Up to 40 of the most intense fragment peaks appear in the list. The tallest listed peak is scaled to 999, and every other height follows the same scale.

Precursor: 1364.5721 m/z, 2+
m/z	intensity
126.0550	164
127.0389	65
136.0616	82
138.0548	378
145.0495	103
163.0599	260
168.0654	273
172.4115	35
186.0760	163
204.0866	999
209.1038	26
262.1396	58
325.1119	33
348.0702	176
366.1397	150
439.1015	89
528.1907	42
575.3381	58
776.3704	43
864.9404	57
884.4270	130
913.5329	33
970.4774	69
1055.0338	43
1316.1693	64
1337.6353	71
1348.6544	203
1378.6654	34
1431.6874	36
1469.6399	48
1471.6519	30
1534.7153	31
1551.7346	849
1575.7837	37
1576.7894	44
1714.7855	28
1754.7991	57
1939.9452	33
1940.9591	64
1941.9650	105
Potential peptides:
* VDWC[+57.0215]N[+1378.4757]VTLVDK isolated at M+1 (probable, 90%)
Modifications: carbamidomethylation on C4 and an N-glycan of composition HexNAc2Hex6 on N5
Molecular formula: C111H179N17O59S
Calculated mass: 2726.1250 Da
Intensity explained: 62%
Backbone bonds with an ion: 2 of 10
Measured neutral mass: 2727.130 Da (M+1 peak)
Residues the ladder does not order: V1-V6, T7-V9, D10-K11
Explained peaks: 138.0548 oxonium HexNAc fragment; 168.0654 oxonium HexNAc-2H2O; 186.0760 oxonium HexNAc-H2O; 204.0866 oxonium HexNAc; 262.1396 y2; 366.1397 oxonium HexHexNAc; 528.1907 oxonium Hex2HexNAc; 575.3381 y5; 776.3704 Y1 2+; 1348.6544 Y0; 1551.7346 Y1; 1754.7991 Y2

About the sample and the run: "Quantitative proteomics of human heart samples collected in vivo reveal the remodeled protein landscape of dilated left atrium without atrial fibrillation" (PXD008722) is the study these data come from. This sample is of Homo sapiens origin. Sample details: material: right atrium biopsy; clinical group: mitral valve regurgitation; fraction: 10. Proteolysis was carried out with trypsin. Acquired on Q Exactive with HCD.